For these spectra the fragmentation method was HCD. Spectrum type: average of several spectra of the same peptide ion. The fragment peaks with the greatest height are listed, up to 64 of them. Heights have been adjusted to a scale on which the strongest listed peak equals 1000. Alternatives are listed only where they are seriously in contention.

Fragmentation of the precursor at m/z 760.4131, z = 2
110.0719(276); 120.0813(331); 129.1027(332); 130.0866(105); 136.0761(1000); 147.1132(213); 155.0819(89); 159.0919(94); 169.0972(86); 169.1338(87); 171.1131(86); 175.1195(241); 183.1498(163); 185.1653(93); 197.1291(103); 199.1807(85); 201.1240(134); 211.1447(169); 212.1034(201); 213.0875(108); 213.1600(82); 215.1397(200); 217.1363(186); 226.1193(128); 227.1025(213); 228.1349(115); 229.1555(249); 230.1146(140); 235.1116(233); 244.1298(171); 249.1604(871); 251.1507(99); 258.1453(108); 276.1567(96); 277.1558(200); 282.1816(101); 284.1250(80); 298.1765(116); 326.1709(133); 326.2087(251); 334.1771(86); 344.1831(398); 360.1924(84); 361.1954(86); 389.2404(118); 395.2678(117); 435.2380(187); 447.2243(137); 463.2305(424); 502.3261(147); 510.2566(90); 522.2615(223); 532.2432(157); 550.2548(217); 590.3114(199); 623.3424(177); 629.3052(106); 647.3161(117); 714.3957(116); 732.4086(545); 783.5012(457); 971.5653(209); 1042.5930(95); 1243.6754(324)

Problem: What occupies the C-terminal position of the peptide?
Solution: Lysine, written K.

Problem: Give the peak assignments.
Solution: 147.1132 [y1+ +K], 276.1567 [y2+ +E], 389.2404 [y3+ +I], 502.3261 [y4+ +L], 783.5012 [y7+ +PAI], 971.5653 [y9+ +GM], 1042.5930 [y10+ +A], 1243.6754 [y13+ +GGS], 277.1558 [b2+ +YL], 334.1771 [b3+ +G], 129.1027 [y1-H2O+], 130.0866 [y1-NH3+], 258.1453 [y2-H2O+], 249.1604 [a2+], 228.1349 [int LGG], 282.1816 [int PAI], 395.2678 [int PAIL], 136.0761 [Imm-Y]

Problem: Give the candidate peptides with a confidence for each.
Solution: YLGGSAGMPAILIEK - 0.99

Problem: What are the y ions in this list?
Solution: y1, y2, y3, y4, y7, y9, y10 and y13.